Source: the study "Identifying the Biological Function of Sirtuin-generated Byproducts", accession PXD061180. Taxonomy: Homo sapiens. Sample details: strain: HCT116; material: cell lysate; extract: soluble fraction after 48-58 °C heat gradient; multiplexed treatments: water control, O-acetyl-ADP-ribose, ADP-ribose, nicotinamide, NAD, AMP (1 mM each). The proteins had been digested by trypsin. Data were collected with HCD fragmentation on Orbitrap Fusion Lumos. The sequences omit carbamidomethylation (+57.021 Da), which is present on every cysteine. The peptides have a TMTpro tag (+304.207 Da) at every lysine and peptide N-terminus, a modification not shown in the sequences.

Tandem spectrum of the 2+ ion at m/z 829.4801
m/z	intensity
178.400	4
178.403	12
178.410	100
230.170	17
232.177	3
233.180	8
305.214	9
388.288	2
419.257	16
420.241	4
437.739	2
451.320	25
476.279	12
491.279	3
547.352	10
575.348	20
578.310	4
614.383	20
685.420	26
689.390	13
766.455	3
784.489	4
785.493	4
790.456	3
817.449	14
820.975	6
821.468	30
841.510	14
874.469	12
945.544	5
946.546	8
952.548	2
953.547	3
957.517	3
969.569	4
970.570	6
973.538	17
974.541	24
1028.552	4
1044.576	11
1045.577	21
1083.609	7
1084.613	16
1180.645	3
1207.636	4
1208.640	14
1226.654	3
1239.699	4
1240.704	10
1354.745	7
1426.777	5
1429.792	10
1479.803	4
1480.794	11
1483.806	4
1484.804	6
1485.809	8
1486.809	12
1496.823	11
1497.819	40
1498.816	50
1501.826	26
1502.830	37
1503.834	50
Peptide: NGVNQGVAYK
Probability correct: 99%
PTMs: only the fixed ones | Chemical formula: C61[13C]14H122N16[15N]4O21 | Mass error: +0.7 ppm | Explained intensity: 29% | Cleavages seen: 9 of 9 | Precursor neutral mass: 1656.946 Da | Order taken from the database: none
Peak labels: 305.214 [intact tag]; 419.257 [b1]; 451.320 [y1]; 476.279 [b2]; 547.352 [a3]; 575.348 [b3]; 614.383 [y2]; 685.420 [y3]; 689.390 [b4]; 784.489 [y4]; 817.449 [b5]; 841.510 [y5]; 874.469 [b6]; 945.544 [a7]; 952.548 [y6-NH3]; 953.547 [y6-NH3 isotope]; 969.569 [y6]; 973.538 [b7]; 1044.576 [b8]; 1083.609 [y7]; 1207.636 [b9]; 1239.699 [y9]